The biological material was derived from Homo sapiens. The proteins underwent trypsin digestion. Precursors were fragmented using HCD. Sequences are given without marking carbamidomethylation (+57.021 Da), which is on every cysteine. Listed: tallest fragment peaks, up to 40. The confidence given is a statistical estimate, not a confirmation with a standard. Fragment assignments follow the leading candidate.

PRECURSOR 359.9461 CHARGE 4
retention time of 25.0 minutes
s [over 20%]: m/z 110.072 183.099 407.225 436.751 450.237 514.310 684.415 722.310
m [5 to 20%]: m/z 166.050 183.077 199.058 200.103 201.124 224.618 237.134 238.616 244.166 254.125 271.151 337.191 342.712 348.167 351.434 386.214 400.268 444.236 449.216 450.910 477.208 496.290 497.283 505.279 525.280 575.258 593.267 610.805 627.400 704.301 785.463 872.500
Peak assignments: y4 (514.310) | Imm-H (110.072) | y6 (684.415) | y8++ (436.751) | y4-NH3 (497.283) | y9++ (505.279) | y8 (872.500) | y9+++ (337.191) | y2 (244.166) | b2-NH3 (183.077) | b2 (200.103) | internal NR (271.151) | y6++ (342.712) | y5 (627.400) | y7 (785.463) | internal VH (237.134) | y3 (400.268)
Proposed peptides:
1) AQEVHSTGINRPK (firm, 99%)
Mods: none | Calculated monoisotopic mass: 1435.7532 Da | Bond coverage: 9 of 12 | Precursor neutral mass: 1435.755 Da | Order taken from the database: A1-Q2, E3-V4, P12-K13